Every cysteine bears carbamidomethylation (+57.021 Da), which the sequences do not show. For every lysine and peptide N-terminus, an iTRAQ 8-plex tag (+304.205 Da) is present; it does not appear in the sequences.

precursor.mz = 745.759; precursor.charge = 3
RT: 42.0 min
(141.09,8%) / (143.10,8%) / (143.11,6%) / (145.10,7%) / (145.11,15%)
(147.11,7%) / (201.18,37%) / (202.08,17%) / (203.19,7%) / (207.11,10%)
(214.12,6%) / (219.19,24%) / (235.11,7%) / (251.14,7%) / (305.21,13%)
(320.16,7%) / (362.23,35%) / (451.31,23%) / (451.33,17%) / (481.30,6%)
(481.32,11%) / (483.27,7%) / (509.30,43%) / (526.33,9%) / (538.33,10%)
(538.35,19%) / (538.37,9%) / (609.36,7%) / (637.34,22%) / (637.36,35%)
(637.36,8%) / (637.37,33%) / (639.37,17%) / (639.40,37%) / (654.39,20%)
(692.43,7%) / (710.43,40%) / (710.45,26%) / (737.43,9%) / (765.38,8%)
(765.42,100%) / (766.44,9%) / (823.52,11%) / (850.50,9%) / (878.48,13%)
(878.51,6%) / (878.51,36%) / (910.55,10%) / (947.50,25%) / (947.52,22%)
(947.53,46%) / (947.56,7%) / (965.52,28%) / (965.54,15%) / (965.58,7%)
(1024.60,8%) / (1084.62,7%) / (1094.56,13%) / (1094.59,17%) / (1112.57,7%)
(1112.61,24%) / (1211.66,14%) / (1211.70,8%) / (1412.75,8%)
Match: GFQQISFVNSIATSK
Match confidence: very high, 99%
Formula: C87[13C]14H163N25[15N]2O29
Matched intensity: 46%
Backbone bonds with an ion: 13 of 14
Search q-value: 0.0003
From protein: DNA topoisomerase 2-alpha (Top2a, Q01320)
Position in protein: 306-320
Taxon: Mus musculus
Residues whose order the peaks leave open: S14-K15
Fragment annotation: 202.08: internal NS | 207.11: internal SF-CO | 214.12: internal VN | 235.11: internal SF | 305.21: intact tag | 362.23: b1 | 509.30: b2 | 538.35: y2 | 609.36: a3 | 637.36: b3 | 639.40: y3 | 692.43: y4-H2O | 710.43: y4 | 765.42: b4 | 823.52: y5 | 878.51: b5 | 910.55: y6 | 947.53: b6-H2O | 965.54: b6 | 1024.60: y7 | 1094.59: b7-H2O | 1112.61: b7 | 1211.66: b8 | 1412.75: b10

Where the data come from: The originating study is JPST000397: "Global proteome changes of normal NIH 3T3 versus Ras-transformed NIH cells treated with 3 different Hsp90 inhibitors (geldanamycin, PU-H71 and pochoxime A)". Sampled organism(s): Mus musculus. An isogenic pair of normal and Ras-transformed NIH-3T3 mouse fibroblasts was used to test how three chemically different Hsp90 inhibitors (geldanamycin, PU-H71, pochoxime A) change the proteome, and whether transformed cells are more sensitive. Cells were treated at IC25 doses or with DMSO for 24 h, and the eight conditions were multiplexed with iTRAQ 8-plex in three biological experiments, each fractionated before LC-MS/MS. The sample: material: cultured fibroblast cells; time: 24 h treatment; medium: DMEM with 10% fetal bovine serum; mixed in run: normal NIH-3T3 and Ras-transformed NIH-3T3 cells treated with vehicle (DMSO), geldanamycin, PU-H71 or pochoxime A. The enzyme used for digestion was trypsin. Which instrument? TripleTOF 5600.